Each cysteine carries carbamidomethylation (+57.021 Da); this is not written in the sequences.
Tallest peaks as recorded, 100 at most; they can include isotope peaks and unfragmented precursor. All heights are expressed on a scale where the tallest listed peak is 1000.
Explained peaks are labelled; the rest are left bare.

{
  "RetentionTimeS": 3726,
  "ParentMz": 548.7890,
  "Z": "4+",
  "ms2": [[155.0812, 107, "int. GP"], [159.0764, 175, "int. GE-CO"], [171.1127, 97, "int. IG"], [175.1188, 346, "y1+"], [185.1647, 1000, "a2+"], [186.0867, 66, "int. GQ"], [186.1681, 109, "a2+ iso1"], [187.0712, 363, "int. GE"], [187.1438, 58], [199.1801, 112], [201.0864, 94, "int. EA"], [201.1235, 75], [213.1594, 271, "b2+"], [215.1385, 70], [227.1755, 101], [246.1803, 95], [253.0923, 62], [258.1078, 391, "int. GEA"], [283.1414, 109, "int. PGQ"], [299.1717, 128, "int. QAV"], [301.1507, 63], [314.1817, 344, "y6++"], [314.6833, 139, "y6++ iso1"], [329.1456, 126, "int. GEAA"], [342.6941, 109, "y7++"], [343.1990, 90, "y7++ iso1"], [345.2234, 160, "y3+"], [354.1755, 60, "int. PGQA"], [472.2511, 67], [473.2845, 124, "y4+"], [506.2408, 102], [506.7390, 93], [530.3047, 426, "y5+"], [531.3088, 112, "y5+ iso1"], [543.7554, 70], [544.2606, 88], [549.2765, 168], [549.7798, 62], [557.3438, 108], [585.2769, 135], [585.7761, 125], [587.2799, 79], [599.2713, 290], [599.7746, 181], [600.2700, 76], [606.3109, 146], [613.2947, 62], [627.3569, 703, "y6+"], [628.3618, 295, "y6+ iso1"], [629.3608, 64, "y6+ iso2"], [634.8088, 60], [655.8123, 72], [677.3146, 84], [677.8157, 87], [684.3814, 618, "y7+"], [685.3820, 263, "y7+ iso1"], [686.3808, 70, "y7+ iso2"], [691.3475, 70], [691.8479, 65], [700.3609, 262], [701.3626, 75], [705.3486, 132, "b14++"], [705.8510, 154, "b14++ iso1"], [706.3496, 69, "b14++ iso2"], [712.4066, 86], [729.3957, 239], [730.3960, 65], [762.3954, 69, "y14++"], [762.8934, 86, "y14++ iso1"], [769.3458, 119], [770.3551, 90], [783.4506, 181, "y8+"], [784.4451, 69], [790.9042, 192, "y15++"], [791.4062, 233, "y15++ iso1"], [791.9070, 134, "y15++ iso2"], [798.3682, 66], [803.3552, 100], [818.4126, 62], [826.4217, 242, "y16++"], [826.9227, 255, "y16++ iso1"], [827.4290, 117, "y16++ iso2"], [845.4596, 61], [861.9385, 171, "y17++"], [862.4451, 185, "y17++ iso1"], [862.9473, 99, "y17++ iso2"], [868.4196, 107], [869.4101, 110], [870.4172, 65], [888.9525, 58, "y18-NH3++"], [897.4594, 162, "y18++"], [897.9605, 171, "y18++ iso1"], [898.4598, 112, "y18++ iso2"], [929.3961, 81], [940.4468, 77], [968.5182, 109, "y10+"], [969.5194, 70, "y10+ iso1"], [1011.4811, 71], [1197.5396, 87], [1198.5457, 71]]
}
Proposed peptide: VIGEAAAGHRFDGQVGPGQAVR
Certainty: confident, 99%
Formula: C94H150N32O29; Error: +1.0 ppm; Share of listed intensity explained: 67%; Protein match: Molybdopterin molybdenumtransferase (moaA, Q5LRH5); Position in protein: 69-90; Species: Ruegeria pomeroyi; Residues the ladder does not order: V1-I2, G3-E4, H9-D12, G13-Q14, A20-V21

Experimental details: The study covers Alteromonas macleodii and Ruegeria pomeroyi DSS-3. Recorded for this sample: strain: DSS-3; material: cells; medium: acetate. The protease here was trypsin. Run on Orbitrap Fusion.